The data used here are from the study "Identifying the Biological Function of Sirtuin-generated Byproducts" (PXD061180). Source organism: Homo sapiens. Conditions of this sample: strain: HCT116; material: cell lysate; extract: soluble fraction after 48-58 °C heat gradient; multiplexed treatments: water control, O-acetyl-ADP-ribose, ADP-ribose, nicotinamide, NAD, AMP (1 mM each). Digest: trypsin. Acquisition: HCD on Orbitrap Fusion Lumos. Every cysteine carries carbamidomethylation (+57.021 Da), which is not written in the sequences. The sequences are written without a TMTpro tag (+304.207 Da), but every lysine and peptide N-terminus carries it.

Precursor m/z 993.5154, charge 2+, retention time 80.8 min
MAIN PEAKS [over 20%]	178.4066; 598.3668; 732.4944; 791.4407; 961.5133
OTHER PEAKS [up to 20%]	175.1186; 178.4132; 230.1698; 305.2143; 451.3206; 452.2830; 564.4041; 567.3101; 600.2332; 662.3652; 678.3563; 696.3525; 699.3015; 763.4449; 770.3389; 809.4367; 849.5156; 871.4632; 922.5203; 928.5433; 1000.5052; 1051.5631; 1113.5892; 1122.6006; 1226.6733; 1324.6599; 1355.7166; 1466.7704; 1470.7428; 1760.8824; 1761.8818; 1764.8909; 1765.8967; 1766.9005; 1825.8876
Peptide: FDEILEASDGIM(ox)VAR
Probability correct: 99%
Calculated mass: 1985.0100 Da
Precursor mass error: +3.1 ppm
Intensity explained: 48%
Bond coverage: 9 of 14
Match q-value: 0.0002
From protein: Pyruvate kinase PKM (PKM, P14618)
Residues: 280-294
Taxon: Homo sapiens
Explained peaks: y1 175.1186; tag ion 305.2143; b1 452.2830; b2 567.3101; y6-CH4SO 598.3668; y6 662.3652; b3 696.3525; b4 809.4367; y9-CH4SO 871.4632; b5 922.5203; prec-CH4SO^2 961.5133; y10-CH4SO 1000.5052; b6 1051.5631; y11-CH4SO 1113.5892; b7 1122.6006; y12-CH4SO 1226.6733; b9 1324.6599; y13-CH4SO 1355.7166; y14-CH4SO 1470.7428